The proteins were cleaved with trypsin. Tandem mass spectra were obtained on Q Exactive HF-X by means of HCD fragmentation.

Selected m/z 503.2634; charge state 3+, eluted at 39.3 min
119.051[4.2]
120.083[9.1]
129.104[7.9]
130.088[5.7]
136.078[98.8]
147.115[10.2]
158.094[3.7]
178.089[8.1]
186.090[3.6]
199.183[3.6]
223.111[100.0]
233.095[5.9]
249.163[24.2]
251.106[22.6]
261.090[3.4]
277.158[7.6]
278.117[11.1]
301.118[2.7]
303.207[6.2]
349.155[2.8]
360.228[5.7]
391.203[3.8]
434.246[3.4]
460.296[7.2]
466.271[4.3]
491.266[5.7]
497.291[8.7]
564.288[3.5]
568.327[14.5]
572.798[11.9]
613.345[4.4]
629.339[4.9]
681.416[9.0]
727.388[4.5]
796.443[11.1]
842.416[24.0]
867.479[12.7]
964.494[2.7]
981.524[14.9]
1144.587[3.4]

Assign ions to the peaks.
  147.115 y1 +K
  360.228 y3 +NV
  497.291 y4 +H
  568.327 y5 +A
  681.416 y6 +I
  796.443 y7 +D
  867.479 y8 +A
  434.246 y8(2+)
  981.524 y9 +N
  491.266 y9(2+)
  1144.587 y10 +Y
  572.798 y10(2+)
  629.339 y11(2+) +I
  251.106 b2 +SY
  129.104 y1-H2O
  130.088 y1-NH3
  964.494 y9-NH3
  564.288 y10-NH3(2+)
  233.095 b2-H2O
  223.111 a2
  158.094 internal NA-CO
  186.090 internal NA
  249.163 internal YI-CO
  277.158 internal YI
  278.117 internal YN
  301.118 internal NAD
  349.155 internal YNA
  391.203 internal IYN
  136.078 imm(Y)

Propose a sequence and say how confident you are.
SYIYNADIAHNVK
Assignment confidence: confident, 99%
Lower-ranked matches: none

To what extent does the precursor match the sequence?
Computed m/z 503.2562, giving +14.4 ppm error.

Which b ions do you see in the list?
b2.

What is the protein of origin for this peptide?
Class I SAM-dependent methyltransferase (C122C_1184, A0A9Q3XVE5, Leuconostoc gasicomitatum), residues 386 to 398.